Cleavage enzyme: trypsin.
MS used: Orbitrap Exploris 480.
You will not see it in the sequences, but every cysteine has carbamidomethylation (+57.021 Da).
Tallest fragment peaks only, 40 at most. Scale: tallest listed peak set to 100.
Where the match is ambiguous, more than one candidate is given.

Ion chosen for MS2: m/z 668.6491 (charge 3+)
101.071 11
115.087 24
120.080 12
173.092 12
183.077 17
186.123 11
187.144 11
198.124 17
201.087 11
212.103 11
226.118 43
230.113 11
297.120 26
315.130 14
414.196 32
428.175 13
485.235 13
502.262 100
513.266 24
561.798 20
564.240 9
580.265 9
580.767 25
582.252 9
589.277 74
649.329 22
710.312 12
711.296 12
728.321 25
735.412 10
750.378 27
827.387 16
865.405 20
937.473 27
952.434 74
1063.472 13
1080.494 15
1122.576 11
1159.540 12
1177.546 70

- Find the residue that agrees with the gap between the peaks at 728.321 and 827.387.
  The two peaks differ by 99.066; this matches valine (V), residue mass 99.068.

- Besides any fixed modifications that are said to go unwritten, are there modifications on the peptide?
  None.

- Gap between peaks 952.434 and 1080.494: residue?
  Subtraction gives 128.060, which matches the residue mass of glutamine (Q) (128.059).

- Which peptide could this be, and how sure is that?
  EANPSTQVPQSDTFPNGSK
Certainty: 0.99

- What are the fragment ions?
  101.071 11 Imm-Q
115.087 24 ?
120.080 12 Imm-F
173.092 12 a2
183.077 17 b2-18
186.123 11 ?
187.144 11 ?
198.124 17 internal-PQ-28
201.087 11 b2
212.103 11 internal-NP
226.118 43 internal-PQ
230.113 11 internal-TQ
297.120 26 b3-18
315.130 14 b3
414.196 32 internal-PSTQ
428.175 13 internal-PQSD
485.235 13 y5-17
502.262 100 y5
513.266 24 internal-PSTQV
561.798 20 ?
564.240 9 ?
580.265 9 ?
580.767 25 y11-17^2+
582.252 9 b6-18
589.277 74 y11^2+
649.329 22 y6
710.312 12 b7-18
711.296 12 b7-17
728.321 25 b7
735.412 10 ?
750.378 27 y7
827.387 16 b8
865.405 20 y8
937.473 27 ?
952.434 74 y9
1063.472 13 y10-17
1080.494 15 y10
1122.576 11 ?
1159.540 12 y11-18
1177.546 70 y11

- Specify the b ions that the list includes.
  b2, b3, b7 and b8.

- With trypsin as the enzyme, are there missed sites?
  There are none.

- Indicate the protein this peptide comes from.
  External NADH-ubiquinone oxidoreductase 1, mitochondrial (NDE1, P40215), residues 93 to 111.

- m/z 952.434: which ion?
  What appears at m/z 952.434 is y9, namely the last 9 residues (SDTFPNGSK), charge 1+.